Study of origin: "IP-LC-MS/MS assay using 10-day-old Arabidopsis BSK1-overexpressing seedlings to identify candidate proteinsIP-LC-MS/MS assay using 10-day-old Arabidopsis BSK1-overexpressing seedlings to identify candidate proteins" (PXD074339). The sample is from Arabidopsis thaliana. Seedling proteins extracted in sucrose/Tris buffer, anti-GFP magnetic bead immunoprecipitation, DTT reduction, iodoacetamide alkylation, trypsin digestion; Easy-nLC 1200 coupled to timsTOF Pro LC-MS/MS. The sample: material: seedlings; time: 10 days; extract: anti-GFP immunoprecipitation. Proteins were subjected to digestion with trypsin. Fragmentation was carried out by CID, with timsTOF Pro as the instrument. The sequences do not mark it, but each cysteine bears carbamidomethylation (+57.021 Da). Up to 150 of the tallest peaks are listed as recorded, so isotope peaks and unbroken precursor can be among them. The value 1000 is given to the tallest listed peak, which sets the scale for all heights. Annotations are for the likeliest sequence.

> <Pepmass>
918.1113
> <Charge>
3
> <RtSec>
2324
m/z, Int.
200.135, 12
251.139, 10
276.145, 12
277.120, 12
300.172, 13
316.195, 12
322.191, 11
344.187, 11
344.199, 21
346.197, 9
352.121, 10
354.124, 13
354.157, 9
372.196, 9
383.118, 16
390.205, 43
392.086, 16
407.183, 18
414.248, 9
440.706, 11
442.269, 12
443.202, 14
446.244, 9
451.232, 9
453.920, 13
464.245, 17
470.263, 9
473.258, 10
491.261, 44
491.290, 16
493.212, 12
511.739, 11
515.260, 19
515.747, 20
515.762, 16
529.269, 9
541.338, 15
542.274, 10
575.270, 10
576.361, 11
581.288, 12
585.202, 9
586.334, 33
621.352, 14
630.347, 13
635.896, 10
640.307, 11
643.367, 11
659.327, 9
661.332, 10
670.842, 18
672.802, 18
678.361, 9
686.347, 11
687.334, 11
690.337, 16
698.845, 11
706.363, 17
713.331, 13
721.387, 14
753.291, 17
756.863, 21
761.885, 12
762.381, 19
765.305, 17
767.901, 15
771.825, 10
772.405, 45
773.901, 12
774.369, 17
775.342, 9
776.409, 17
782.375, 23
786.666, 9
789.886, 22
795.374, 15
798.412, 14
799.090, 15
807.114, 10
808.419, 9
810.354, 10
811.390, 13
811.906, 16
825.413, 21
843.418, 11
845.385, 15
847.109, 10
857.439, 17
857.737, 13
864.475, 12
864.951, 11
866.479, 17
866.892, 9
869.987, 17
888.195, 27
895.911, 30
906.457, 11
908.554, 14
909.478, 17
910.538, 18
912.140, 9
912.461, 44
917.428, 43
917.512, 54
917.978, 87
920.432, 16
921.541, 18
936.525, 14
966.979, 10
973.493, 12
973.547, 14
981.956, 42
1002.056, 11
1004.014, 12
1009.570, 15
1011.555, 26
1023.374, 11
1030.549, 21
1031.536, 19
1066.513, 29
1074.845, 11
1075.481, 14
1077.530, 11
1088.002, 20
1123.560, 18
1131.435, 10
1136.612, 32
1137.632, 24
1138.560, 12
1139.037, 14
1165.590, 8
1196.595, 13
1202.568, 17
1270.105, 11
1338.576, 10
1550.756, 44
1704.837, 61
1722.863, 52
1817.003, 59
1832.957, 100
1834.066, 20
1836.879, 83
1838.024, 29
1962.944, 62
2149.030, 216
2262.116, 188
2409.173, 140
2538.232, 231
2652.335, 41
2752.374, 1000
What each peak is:
y9++ 515.747
y11 +AT 1202.568
y18 1962.944
y18++ 981.956
y20 +LW 2262.116
y21 +F 2409.173
y22 +E 2538.232
b3 +TLE 344.187
b4 +F 491.261
b13 1550.756
b14++ +A 811.390
b15 +T 1722.863
b19 2149.030
y12-H2O++ 661.332
y21-NH3++ 1196.595
b5-H2O 586.334
b6-H2O 772.405
b12-NH3++ 698.845
b15-H2O 1704.837
b19-NH3++ 1066.513
a3 316.195
precursor-NH3+++ 912.461
int LEF-H2O 372.196
int LEF 390.205
Assignment: TLEFLWQEGHTAHATPEEAEKEAK 90%
PTMs: none
Elemental formula: C122H182N32O41
Precursor mass error: -0.7 ppm
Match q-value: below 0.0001
Observed mass: 2751.312 Da
Order not fixed by the main ion series: T1-L2, L5-W6, Q7-H13, P16-A19, E20-K24